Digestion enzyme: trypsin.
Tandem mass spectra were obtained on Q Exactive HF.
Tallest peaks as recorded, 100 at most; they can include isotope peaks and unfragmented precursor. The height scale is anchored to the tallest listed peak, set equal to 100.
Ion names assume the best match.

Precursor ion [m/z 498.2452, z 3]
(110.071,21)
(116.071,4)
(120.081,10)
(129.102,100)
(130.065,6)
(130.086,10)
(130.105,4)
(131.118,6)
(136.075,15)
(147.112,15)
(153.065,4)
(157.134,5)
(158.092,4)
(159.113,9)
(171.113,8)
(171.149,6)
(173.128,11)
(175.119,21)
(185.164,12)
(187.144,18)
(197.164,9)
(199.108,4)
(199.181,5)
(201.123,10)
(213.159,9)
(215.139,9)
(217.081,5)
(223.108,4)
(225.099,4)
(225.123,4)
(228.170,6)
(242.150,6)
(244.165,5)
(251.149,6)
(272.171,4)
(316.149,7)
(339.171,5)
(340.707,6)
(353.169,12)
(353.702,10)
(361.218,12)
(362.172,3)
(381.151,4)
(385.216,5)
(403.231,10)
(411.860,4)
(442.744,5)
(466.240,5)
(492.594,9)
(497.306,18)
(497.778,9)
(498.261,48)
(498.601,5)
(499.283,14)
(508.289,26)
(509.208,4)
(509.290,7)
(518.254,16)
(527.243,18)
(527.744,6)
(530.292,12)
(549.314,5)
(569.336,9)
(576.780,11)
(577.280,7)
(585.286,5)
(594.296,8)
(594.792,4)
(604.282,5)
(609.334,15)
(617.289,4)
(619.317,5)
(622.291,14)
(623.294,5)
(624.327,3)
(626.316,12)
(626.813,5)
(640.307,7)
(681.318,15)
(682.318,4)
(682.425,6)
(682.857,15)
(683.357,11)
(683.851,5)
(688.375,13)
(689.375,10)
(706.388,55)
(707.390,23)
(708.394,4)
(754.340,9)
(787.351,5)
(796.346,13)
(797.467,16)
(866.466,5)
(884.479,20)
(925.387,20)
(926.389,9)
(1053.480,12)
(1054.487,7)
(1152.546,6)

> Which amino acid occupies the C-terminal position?
Arginine (R)

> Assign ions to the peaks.
175.119 y1, 361.218 y3, 508.289 y4, 609.334 y5, 706.388 y6, 353.702 y6(2+), 242.150 b2, 466.240 b4, 640.307 b6, 787.351 b7, 158.092 y1-NH3, 688.375 y6-H2O, 617.289 y11-H2O(2+), 681.318 y12-H2O(2+), 225.123 b2-NH3, 622.291 b6-H2O, 110.071 H immonium, 120.081 F immonium, 509.290 y4 13C, 623.294 b6-H2O 13C, 689.375 y6-H2O 13C, 707.390 y6 13C, 708.394 y6 13C2

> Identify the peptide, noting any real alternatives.
IQHSSSM(ox)PTFSVR (confidence 0.99)
Likely also present: KLVVKEDYDVER (3+, m/z 498.27): 403.231 y3, 518.254 y4, 796.346 y6, 925.387 y7, 1053.480 y8, 1152.546 y9